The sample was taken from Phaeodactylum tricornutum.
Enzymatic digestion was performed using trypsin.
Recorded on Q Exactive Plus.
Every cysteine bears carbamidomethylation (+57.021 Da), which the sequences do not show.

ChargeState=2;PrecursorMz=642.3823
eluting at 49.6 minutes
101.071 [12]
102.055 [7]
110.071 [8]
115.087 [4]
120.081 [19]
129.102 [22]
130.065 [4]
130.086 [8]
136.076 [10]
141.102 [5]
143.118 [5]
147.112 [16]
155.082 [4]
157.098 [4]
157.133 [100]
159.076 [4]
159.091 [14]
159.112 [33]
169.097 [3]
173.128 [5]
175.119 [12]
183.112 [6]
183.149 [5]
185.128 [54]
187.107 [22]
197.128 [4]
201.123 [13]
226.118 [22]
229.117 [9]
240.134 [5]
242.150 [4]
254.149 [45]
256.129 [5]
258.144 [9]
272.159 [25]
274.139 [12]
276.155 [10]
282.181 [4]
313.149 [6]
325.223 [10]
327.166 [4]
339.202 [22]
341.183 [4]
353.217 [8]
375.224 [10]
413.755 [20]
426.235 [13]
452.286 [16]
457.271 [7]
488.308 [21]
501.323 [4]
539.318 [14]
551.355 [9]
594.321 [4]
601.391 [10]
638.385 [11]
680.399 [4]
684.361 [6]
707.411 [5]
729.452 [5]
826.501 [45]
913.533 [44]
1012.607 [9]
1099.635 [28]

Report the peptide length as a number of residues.
A total of 12 residues.

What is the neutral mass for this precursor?
Subtract 1.00728 from the m/z and multiply the result by 2: 1282.750 Da.

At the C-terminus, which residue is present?
That is lysine (K).

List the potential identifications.
ALSVSPQILVEK
Confidence in the match: near certain

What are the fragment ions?
* 147.112 = y(1)
* 276.155 = y(2)
* 375.224 = y(3)
* 488.308 = y(4)
* 601.391 = y(5)
* 729.452 = y(6)
* 826.501 = y(7)
* 413.755 = y(7) 2+
* 913.533 = y(8)
* 457.271 = y(8) 2+
* 1012.607 = y(9)
* 1099.635 = y(10)
* 185.128 = b(2)
* 272.159 = b(3)
* 129.102 = y(1)-H2O
* 130.086 = y(1)-NH3
* 258.144 = y(2)-H2O
* 254.149 = b(3)-H2O
* 353.217 = b(4)-H2O
* 157.133 = a(2)
* 159.112 = SV-CO internal
* 169.097 = SV-H2O internal
* 173.128 = LS-CO internal
* 183.112 = LS-H2O internal
* 187.107 = SV internal
* 201.123 = LS internal
* 226.118 = PQ internal
* 229.117 = VE internal
* 242.150 = QI internal
* 256.129 = SVS-H2O internal
* 274.139 = SVS internal
* 313.149 = SPQ internal
* 339.202 = PQI internal
* 426.235 = SPQI internal
* 452.286 = PQIL internal
* 551.355 = PQILV internal
* 680.399 = PQILVE internal
* 101.071 = Q immonium
* 102.055 = E immonium

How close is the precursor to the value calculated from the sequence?
Calc. m/z 642.3821, error +0.3 ppm.

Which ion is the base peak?
Identity of m/z 157.133: a(2) - the first 2 residues (AL), charge 1+, minus CO.

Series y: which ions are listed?
y1, y2, y3, y4, y5, y6, y7, y8, y9 and y10.